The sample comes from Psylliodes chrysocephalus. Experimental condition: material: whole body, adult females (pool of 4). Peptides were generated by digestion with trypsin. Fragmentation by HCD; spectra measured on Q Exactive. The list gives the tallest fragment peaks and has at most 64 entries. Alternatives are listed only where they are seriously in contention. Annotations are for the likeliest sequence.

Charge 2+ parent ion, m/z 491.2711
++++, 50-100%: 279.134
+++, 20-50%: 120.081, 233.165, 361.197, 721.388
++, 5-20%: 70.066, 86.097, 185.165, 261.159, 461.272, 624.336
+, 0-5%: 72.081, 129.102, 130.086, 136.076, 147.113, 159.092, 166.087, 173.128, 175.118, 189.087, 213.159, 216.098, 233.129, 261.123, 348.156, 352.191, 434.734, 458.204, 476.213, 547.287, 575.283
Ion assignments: 147.11 y(1); 461.27 y(4); 624.34 y(5); 721.39 y(6); 361.20 y(6)++; 434.73 y(7)++; 261.16 b(2); 129.10 y(1)-H2O; 130.09 y(1)-NH3; 352.19 y(6)-H2O++; 233.17 a(2); 216.10 int SQ; 233.13 int PY-CO; 261.12 int PY; 348.16 int PYS; 476.21 int PYSQ; 575.28 int PYSQV; 70.07 Imm-P; 72.08 Imm-V; 86.10 Imm-L/I; 120.08 Imm-F; 136.08 Imm-Y
Peptide call: LFPYSQVK (0.90)
Modifications: none | Elemental formula: C48H72N10O12 | Monoisotopic mass: 980.5331 Da | Mass error: -5.6 ppm | Intensity explained: 63% | Backbone bonds with an ion: 5 of 7 | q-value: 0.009 | Taxon: Psylliodes chrysocephalus | Residues whose order the peaks leave open: S5-V7